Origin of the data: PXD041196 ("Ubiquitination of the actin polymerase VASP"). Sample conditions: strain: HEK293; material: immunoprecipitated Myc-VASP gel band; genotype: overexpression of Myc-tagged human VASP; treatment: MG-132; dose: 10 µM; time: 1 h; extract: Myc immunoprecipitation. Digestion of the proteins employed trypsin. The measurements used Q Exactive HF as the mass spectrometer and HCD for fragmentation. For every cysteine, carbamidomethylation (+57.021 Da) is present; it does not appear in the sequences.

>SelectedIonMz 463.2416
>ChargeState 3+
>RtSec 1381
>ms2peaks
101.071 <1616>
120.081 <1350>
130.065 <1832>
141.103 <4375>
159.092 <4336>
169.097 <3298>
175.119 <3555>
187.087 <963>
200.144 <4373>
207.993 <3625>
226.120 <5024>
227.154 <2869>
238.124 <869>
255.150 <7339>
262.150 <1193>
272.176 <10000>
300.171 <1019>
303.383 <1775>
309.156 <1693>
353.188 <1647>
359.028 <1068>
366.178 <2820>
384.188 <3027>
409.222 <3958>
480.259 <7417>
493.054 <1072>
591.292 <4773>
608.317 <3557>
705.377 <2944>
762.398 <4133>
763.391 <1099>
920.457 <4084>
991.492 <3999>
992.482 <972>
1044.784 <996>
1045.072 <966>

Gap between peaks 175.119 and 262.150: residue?
The observed gap, 87.031, agrees with the residue mass of serine (S), 87.032.

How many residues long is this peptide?
13 amino acid residues.

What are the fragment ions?
y_1 +R at 175.119, y_2 +S at 262.150, y_3 +F at 409.222, y_4 +A at 480.259, y_5 +Q at 608.317, y_6 +P at 705.377, y_6^2 at 353.188, y_7 +G at 762.398, y_9 +GT at 920.457, y_10 +A at 991.492, b_2 +WL at 300.171, y_5-NH3 at 591.292, a_2 at 272.176, int. PA-CO at 141.103, int. PA at 169.097, int. PQ at 226.120, int. TGPQ at 384.188, imm. Q at 101.071, imm. F at 120.081, imm. W at 159.092

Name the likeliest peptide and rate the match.
WLPAGTGPQAFSR
Est. probability: 0.99

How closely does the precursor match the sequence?
The calculated m/z is 463.2421, so the error is -1.1 ppm.

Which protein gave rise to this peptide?
Vasodilator-stimulated phosphoprotein (VASP, P50552), residues 23 to 35.

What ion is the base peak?
The peak at m/z 272.176 is a_2: the first 2 residues (WL), charge 1+, minus CO.